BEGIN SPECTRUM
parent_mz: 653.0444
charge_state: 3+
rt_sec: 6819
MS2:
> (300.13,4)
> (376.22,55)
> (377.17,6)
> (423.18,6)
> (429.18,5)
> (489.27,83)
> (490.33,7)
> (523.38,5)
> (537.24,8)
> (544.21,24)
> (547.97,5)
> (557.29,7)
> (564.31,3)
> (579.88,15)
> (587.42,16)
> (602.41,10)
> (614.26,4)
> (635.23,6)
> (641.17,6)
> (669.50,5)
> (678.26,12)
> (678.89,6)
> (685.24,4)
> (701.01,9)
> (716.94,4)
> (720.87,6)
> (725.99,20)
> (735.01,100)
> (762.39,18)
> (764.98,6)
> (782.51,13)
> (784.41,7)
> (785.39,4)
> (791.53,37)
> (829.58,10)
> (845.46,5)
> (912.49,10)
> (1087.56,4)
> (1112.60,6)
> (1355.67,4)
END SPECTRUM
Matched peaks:
376.22	y(1)+
489.27	y(2)+
602.41	y(3)+
845.46	y(5)+
423.18	y(5)++
523.38	y(7)++
587.42	y(8)++
701.01	y(11)++
764.98	y(12)++
829.58	y(13)++
300.13	b(3)+
429.18	b(4)+
557.29	b(5)+
614.26	b(6)+
784.41	b(8)+
912.49	b(9)+
1112.60	b(11)+
1355.67	b(13)+
678.26	b(13)++
735.01	b(14)++
791.53	b(15)++
547.97	b(11)-H2O++
669.50	b(13)-H2O++
725.99	b(14)-H2O++
782.51	b(15)-H2O++
377.17	y(1)+ iso1
490.33	y(2)+ iso1
785.39	b(8)+ iso1
Best hit: SVIEQGGIQTVDQLIK(tmt) 99%
Error: +1.0 ppm | Intensity explained: 82% | Bonds covered: 10 of 15 | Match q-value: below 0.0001 | Taxon: Homo sapiens

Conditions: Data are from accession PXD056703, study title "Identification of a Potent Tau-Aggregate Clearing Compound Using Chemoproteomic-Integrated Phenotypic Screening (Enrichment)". In terms of species, the sample is from Homo sapiens. Conditions of this sample: strain: SH-SY5Y; material: cell lysate; extract: streptavidin enrichment of probe-labelled proteins. Protease used: trypsin. The spectra come from Orbitrap Fusion Lumos, and fragmentation was by CID. The fragment scans are low resolution (about ±0.5 m/z).